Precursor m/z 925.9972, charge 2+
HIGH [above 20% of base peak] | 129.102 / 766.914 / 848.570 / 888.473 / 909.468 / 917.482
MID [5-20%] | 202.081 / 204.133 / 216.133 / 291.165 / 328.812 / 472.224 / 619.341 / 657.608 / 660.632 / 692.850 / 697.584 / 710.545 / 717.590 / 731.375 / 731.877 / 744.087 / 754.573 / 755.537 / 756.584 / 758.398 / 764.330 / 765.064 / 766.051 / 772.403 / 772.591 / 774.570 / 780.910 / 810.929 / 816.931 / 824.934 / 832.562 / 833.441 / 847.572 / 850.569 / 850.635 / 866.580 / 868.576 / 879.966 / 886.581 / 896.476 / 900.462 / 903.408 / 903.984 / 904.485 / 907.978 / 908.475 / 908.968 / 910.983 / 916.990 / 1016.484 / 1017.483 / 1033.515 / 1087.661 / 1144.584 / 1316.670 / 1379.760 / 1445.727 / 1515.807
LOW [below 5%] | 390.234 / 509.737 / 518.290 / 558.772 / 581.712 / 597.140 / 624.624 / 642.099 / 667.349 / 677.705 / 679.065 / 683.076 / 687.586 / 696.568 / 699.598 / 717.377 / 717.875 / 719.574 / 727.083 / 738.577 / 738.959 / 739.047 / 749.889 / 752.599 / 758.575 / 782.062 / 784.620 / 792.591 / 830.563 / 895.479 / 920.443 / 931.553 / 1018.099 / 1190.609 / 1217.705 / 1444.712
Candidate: NSNRYERLKATQVSKG
Posterior probability: 99%
PTMs: none; Chemical formula: C77H131N27O26; Error: +2.2 ppm; Backbone bonds with an ion: 11 of 15; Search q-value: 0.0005; Protein: Gelsolin (GSN, P06396); Position in protein: 231-246; Measured neutral mass: 1849.980 Da; Residues the ladder does not order: N1-S2, N3-R4, Y5-E6, K9-A10
Assigned peaks: [(202.081, "b2"), (204.133, "y2"), (291.165, "y3"), (390.234, "y4"), (472.224, "b4"), (518.290, "y5"), (619.341, "y6"), (667.349, "b11²⁺"), (731.375, "b12²⁺"), (731.877, "b12²⁺ 13C"), (764.330, "b6"), (772.403, "b13-NH3²⁺"), (780.910, "b13²⁺"), (816.931, "y14-NH3²⁺"), (879.966, "b15-NH3²⁺"), (888.473, "b15²⁺"), (903.408, "b7-NH3"), (916.990, "parent-H2O²⁺"), (917.482, "parent-NH3²⁺"), (931.553, "y9"), (1016.484, "b8-NH3"), (1017.483, "b8-NH3 13C"), (1033.515, "b8"), (1087.661, "y10"), (1144.584, "b9-NH3"), (1316.670, "b11-NH3"), (1379.760, "y12"), (1444.712, "b12-NH3"), (1445.727, "b12-NH3 13C")]

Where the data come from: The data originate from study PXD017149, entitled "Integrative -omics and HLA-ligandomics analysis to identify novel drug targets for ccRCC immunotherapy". Species: Homo sapiens. Recorded for this sample: material: tumor tissue; clinical group: clear cell renal cell carcinoma; extract: HLA class II peptides (Tü39 and L243 immunoprecipitation). No protease was added before measurement. The mass spectrometer used was LTQ Orbitrap, with HCD as the fragmentation method.